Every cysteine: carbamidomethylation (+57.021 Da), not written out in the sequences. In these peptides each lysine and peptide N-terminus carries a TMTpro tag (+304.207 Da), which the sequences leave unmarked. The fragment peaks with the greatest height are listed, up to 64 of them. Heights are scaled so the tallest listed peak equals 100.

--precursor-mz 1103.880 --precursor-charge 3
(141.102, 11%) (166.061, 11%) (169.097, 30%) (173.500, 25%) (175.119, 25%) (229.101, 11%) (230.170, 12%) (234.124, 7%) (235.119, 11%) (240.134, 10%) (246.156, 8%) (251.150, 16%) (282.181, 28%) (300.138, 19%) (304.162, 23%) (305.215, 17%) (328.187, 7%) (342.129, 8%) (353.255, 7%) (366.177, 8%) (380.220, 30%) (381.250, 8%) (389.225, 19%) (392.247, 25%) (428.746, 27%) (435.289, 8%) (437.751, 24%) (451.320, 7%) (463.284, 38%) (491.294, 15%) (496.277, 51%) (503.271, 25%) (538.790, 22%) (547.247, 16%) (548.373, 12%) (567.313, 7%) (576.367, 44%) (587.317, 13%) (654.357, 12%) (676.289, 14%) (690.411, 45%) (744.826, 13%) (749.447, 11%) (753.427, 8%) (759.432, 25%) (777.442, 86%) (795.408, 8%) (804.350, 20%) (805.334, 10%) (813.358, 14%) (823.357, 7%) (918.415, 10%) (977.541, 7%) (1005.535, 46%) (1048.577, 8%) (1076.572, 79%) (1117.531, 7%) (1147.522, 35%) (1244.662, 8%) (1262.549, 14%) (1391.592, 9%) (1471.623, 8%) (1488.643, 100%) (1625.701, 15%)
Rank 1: SAINSPMAPALVDIHPEDTQLEENEER (confidence 99%)
Cleavages seen: 19 of 26; Stretches of unproven order: P6-M7, P9-A10, L11-I14, T19-Q20, N24-E25
Identified fragments: {"y12": 1488.643, "b5": 777.442, "b8": 1076.572, "internal PALVD": 496.277, "b7": 1005.535, "b4": 690.411, "b3": 576.367, "b2": 463.284, "y9": 1147.522, "internal AP": 169.097, "internal PAL": 282.181, "y1": 175.119, "b5-H2O": 759.432, "b1": 392.247, "y2": 304.162, "y13-H2O^2": 804.350, "internal PMA": 300.138, "intact tag": 305.215, "y4": 547.247, "internal IH": 251.150, "y13": 1625.701, "y5": 676.289, "y13^2": 813.358, "y10": 1262.549, "y12^2": 744.826, "a3": 548.373, "a5": 749.447, "internal HP": 235.119, "internal AP-CO": 141.102, "internal PM": 229.101, "y6": 805.334, "internal APA": 240.134, "y7": 918.415, "y11": 1391.592, "a2": 435.289, "a8": 1048.577, "internal PALV": 381.250, "b10": 1244.662, "internal PED": 342.129, "y12-NH3": 1471.623, "internal DIH": 366.177, "internal LVD": 328.187, "y19^2": 1117.531, "a7": 977.541}

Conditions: The sample is from Rattus norvegicus. Experimental condition: material: whole brain. The digestion used trypsin. The instrument was Orbitrap Fusion, and the fragmentation method was HCD.